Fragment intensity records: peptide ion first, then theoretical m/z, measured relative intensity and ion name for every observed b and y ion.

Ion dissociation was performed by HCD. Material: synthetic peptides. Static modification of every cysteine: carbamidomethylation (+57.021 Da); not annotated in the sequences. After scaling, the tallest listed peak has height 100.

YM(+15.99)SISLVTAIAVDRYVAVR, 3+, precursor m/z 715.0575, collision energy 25
175.1190 | 3 "y1"
274.1874 | 3 "y2"
311.1060 | 19 "b2"
382.2323 | 2 "y6 2+"
398.1380 | 5 "b3"
511.2221 | 3 "b4"
667.3830 | 7 "y12 2+"
711.3382 | 2 "b6"
716.9172 | 11 "y13 2+"
773.4592 | 8 "y14 2+"
816.9752 | 46 "y15 2+"
873.5173 | 15 "y16 2+"
917.0333 | 100 "y17 2+"
990.5510 | 7 "y18 2+"

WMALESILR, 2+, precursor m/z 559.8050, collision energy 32
175.1190 | 6 "y1"
288.2030 | 3 "y2"
318.1271 | 15 "b2"
365.7265 | 1 "y6 2+"
389.1642 | 9 "b3"
401.2871 | 2 "y3"
466.7653 | 1 "y8 2+"
488.3191 | 18 "y4"
502.2483 | 1 "b4"
617.3617 | 19 "y5"
631.2908 | 1 "b5"
730.4457 | 27 "y6"
801.4828 | 100 "y7"
932.5234 | 31 "y8"

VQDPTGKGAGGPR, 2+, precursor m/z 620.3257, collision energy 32
175.1190 | 3 "y1"
228.1343 | 27 "b2"
329.1932 | 3 "y3"
343.1612 | 26 "b3"
350.1985 | 3 "y8 2+"
386.2146 | 4 "y4"
400.7223 | 5 "y9 2+"
449.2487 | 100 "y10 2+"
506.7621 | 39 "y11 2+"
514.2732 | 24 "y6"
570.7914 | 15 "y12 2+"
642.3682 | 6 "y7"
699.3896 | 14 "y8"
800.4373 | 9 "y9"
897.4901 | 86 "y10"
1012.5170 | 49 "y11"

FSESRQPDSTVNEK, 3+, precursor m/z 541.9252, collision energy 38
147.1128 | 60 "y1"
235.1077 | 35 "b2"
276.1554 | 46 "y2"
304.1454 | 1 "b5 2+"
364.1503 | 1 "b3"
390.1983 | 89 "y3"
445.2167 | 7 "y8 2+"
489.2667 | 27 "y4"
587.2966 | 7 "y10 2+"
590.3144 | 12 "y5"
607.2834 | 13 "b5"
630.8126 | 55 "y11 2+"
677.3464 | 42 "y6"
695.3339 | 58 "y12 2+"
735.3420 | 12 "b6"
738.8499 | 100 "y13 2+"
792.3734 | 13 "y7"
889.4261 | 21 "y8"
947.4218 | 4 "b8"
1017.4847 | 4 "y9"
1260.6179 | 2 "y11"
1348.6128 | 3 "b12"

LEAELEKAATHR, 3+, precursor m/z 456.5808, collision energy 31
175.1190 | 20 "y1"
207.1164 | 1 "y3 2+"
243.1339 | 46 "b2"
278.1535 | 1 "y5 2+"
312.1779 | 8 "y2"
314.1711 | 15 "b3"
342.2010 | 12 "y6 2+"
406.7223 | 8 "y7 2+"
407.2213 | 2 "b7 2+"
413.2256 | 16 "y3"
443.2137 | 9 "b4"
463.2643 | 31 "y8 2+"
484.2627 | 35 "y4"
527.7856 | 19 "y9 2+"
528.7822 | 1 "b10 2+"
555.2997 | 74 "y5"
556.2977 | 18 "b5"
563.3042 | 100 "y10 2+"
627.8255 | 64 "y11 2+"
683.3947 | 52 "y6"
812.4373 | 39 "y7"
813.4352 | 14 "b7"
925.5214 | 18 "y8"
1054.5640 | 4 "y9"

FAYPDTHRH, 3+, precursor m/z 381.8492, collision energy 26
156.0768 | 42 "y1"
219.1128 | 12 "b2"
225.1220 | 3 "y3 2+"
275.6459 | 11 "y4 2+"
312.1779 | 3 "y2"
333.1593 | 3 "y5 2+"
381.6857 | 100 "y6 2+"
382.1761 | 36 "b3"
449.2368 | 5 "y3"
463.2174 | 40 "y7 2+"
498.7359 | 13 "y8 2+"
550.2845 | 10 "y4"
665.3114 | 11 "y5"
762.3641 | 28 "y6"

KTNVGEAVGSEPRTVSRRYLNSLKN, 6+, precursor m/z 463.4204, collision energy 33
133.0608 | 78 "y1"
222.1343 | 2 "b4 2+"
230.1499 | 6 "b2"
250.6450 | 8 "b5 2+"
261.1557 | 11 "y2"
315.1663 | 14 "b6 2+"
344.1928 | 81 "b3"
350.6848 | 1 "b7 2+"
426.2347 | 8 "y7 2+"
443.2613 | 31 "b4"
500.2827 | 27 "b5"
509.2705 | 3 "b15 3+"
568.6603 | 24 "y14 3+"
575.3148 | 5 "y5"
611.6745 | 4 "y15 3+"
629.3253 | 31 "b6"
640.6852 | 9 "y16 3+"
642.3486 | 5 "b18 3+"
659.6923 | 100 "y17 3+"
692.7151 | 26 "y18 3+"
700.3624 | 16 "b7"
716.3942 | 15 "y19 3+"
851.4622 | 3 "y7"

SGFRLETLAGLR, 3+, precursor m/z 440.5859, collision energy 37
145.0608 | 8 "b2"
175.1190 | 33 "y1"
208.6344 | 1 "y4 2+"
224.6188 | 2 "b4 2+"
281.1608 | 1 "b5 2+"
288.2030 | 5 "y2"
292.1292 | 2 "b3"
345.2245 | 44 "y3"
345.6821 | 1 "b6 2+"
416.2616 | 100 "y4"
448.2303 | 19 "b4"
514.8142 | 3 "y9 2+"
529.3456 | 20 "y5"
561.3143 | 6 "b5"
588.3484 | 10 "y10 2+"
616.8591 | 11 "y11 2+"
630.3933 | 14 "y6"
690.3569 | 33 "b6"
759.4359 | 4 "y7"
791.4046 | 18 "b7"
872.5200 | 5 "y8"
904.4887 | 3 "b8"

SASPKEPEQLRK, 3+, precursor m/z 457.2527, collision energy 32
147.1128 | 2 "y1"
159.0764 | 80 "b2"
208.6526 | 1 "y3 2+"
246.1084 | 12 "b3"
272.6819 | 3 "y4 2+"
300.6530 | 1 "b6 2+"
303.2139 | 5 "y2"
349.1794 | 1 "b7 2+"
385.7296 | 24 "y6 2+"
416.2980 | 14 "y3"
450.2509 | 9 "y7 2+"
471.2562 | 1 "b5"
514.2984 | 29 "y8 2+"
544.3566 | 33 "y4"
562.8248 | 79 "y9 2+"
600.2988 | 10 "b6"
606.3408 | 69 "y10 2+"
612.3226 | 1 "b11 2+"
641.8593 | 8 "y11 2+"
673.3992 | 9 "y5"
697.3515 | 1 "b7"
770.4519 | 100 "y6"
826.3941 | 2 "b8"
899.4945 | 38 "y7"
1027.5895 | 10 "y8"
1124.6422 | 1 "y9"